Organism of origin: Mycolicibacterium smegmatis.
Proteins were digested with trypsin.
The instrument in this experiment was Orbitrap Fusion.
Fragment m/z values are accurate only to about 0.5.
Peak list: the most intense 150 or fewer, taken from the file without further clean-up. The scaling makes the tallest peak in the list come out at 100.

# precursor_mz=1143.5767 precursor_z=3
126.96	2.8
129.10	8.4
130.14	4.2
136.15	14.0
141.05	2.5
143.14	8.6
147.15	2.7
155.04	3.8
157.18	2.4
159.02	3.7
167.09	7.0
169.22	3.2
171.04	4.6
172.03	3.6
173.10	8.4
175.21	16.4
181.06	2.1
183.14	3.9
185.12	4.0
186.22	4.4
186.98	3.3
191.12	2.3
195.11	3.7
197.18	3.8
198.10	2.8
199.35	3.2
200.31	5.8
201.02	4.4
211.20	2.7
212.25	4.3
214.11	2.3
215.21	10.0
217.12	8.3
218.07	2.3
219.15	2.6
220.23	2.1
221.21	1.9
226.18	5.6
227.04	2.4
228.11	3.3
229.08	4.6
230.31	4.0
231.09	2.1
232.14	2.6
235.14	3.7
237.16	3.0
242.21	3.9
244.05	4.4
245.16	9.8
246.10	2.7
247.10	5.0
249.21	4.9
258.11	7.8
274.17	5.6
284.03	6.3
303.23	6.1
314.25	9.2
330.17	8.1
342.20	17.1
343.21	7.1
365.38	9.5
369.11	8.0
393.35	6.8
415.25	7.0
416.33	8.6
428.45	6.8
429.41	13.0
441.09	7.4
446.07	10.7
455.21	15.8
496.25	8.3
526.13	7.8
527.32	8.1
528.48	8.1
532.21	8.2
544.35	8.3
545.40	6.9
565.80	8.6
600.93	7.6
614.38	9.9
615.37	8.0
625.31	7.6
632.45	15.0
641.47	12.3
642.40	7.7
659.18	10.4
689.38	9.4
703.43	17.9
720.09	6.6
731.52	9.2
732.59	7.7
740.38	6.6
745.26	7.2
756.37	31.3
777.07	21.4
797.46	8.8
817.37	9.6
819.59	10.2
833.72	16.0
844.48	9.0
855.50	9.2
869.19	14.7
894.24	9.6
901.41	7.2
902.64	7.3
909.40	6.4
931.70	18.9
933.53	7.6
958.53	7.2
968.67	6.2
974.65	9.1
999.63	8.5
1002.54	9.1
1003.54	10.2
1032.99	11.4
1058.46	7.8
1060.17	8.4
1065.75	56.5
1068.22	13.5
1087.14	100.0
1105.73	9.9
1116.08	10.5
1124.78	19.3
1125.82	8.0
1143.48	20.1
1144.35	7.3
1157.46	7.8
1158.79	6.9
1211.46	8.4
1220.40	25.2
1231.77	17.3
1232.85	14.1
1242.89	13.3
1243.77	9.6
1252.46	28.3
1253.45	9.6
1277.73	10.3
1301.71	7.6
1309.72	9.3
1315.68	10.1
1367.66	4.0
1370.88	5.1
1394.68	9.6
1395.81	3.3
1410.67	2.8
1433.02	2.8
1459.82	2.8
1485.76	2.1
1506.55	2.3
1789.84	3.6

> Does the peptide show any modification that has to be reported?
Yes, list oxidation on M17.

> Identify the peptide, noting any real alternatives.
GLPPFLADDPGVDSGHM(+15.99)IAQYTQASIVSELKR (99%)

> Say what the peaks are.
[(136.15, "imm. Y"), (143.14, "a2"), (157.18, "y1-H2O"), (171.04, "b2"), (175.21, "y1"), (303.23, "y2"), (365.38, "b4"), (416.33, "y3"), (527.32, "y4-H2O"), (528.48, "y4-NH3"), (614.38, "y5-H2O"), (625.31, "b6"), (632.45, "y5"), (731.52, "y6"), (844.48, "y7"), (931.70, "y8"), (1002.54, "y9"), (1068.22, "y19^2+"), (1087.14, "y30^3+"), (1124.78, "y31^3+"), (1231.77, "y11"), (1232.85, "y11 M+1"), (1252.46, "y23^2+"), (1309.72, "y24^2+"), (1394.68, "y12"), (1395.81, "y12 M+1")]

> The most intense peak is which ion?
m/z 1087.14 is y30^3+: the last 30 residues (PPFLADDPGVDSGHMIAQYTQASIVSELKR), charge 3+.

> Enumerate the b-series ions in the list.
b2, b4 and b6.

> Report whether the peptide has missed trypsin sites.
1: after K31.